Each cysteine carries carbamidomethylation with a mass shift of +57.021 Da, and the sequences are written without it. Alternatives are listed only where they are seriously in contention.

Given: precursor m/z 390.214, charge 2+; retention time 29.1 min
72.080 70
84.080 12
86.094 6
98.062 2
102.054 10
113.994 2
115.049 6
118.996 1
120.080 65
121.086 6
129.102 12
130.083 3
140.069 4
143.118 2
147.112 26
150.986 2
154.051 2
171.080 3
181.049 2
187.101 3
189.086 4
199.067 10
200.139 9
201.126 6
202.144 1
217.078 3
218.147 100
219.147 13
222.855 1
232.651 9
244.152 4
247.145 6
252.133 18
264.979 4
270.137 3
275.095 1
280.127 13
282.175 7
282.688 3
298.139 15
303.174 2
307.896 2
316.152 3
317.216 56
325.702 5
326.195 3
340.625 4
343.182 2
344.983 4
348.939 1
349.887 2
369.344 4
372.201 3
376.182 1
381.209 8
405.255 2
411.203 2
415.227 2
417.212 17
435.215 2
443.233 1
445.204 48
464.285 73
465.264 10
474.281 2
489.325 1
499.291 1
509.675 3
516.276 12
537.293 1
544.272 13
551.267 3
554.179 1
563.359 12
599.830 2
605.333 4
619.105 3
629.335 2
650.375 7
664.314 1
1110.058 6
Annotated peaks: 147.112 (y1 +K), 218.147 (y2 +A), 317.216 (y3 +V), 464.285 (y4 +F), 232.651 (y4(2+)), 563.359 (y5 +V), 650.375 (y6 +S), 325.702 (y6(2+)), 217.078 (b2 +ES), 316.152 (b3 +V), 129.102 (y1-H2O), 200.139 (y2-H2O), 201.126 (y2-NH3), 298.139 (b3-H2O), 445.204 (b4-H2O), 544.272 (b5-H2O), 102.054 (a1), 189.086 (a2), 381.209 (prec-H2O(2+)), 219.147 (VF-CO internal), 247.145 (VF internal), 72.080 (imm. V), 84.080 (imm. K-NH3), 120.080 (imm. F)
Leading candidate: ESVFVAK
Certainty: 90%
Calculated mass: 778.4225 Da; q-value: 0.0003; Neutral mass: 778.413 Da; Stretches of unproven order: none

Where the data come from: Derived from Haloferax mediterranei ATCC 33500. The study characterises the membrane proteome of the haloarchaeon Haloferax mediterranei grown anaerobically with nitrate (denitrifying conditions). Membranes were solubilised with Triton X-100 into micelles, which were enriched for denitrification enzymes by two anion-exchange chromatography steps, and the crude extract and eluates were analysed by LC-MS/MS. The sample: strain: R-4 (ATCC 33500); material: membrane fraction (detergent micelles); genotype: wild type; treatment: anaerobic with 50 mM nitrate (denitrifying); time: 6 days anaerobic incubation; medium: 20% salt water with 0.5% yeast extract; extract: Triton X-100 solubilised membrane proteins; method: reversed-phase peptide LC, positive ESI QTOF, Auto MS/MS. Proteolysis was carried out with trypsin. The spectra were recorded with CID fragmentation.